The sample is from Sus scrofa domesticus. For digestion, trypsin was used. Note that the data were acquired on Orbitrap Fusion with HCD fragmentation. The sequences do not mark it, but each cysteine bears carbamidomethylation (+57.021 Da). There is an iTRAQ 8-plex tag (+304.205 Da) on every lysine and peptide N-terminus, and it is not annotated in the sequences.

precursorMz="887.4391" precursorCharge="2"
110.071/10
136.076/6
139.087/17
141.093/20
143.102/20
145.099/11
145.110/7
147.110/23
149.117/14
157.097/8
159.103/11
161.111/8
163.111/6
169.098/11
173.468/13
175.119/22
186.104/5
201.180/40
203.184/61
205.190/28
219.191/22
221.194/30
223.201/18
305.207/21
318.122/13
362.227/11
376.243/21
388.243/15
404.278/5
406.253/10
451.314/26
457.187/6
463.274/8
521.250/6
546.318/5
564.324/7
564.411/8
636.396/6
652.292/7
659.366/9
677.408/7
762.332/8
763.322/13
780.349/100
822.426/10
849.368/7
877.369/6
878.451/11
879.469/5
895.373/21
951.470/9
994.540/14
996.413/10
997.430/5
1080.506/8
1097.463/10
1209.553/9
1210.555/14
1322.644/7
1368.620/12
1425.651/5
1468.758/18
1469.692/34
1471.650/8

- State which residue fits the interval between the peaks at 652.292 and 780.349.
  Gap 128.057: glutamine (Q), residue mass 128.059.

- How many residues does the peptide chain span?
  13 residues in total.

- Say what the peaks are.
  175.119: y1
318.122: y2-NH3
406.253: b1
463.274: b2
521.250: y4
546.318: b3-H2O
564.324: b3
652.292: y5
677.408: b4
762.332: y6-H2O
763.322: y6-NH3
780.349: y6
877.369: y7-H2O
878.451: p-H2O 2+
895.373: y7
994.540: b7
996.413: y8
1097.463: y9
1210.555: y10
1322.644: b10-H2O
1368.620: y12

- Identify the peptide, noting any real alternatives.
  TGTLTTN(deam)QMSVCR
Match probability: 99%

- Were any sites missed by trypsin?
  No, none.

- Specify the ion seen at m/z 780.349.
  The ion at m/z 780.349 is y6, corresponding to the last 6 residues (QMSVCR), charge 1+.

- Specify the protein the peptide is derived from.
  Sarcoplasmic/endoplasmic reticulum calcium ATPase 2 (ATP2A2, P11607), residues 353 to 365 (not unique: other genes encoding it, 10).

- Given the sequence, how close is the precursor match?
  Compared with the calculated m/z (887.4425), the error amounts to -3.8 ppm.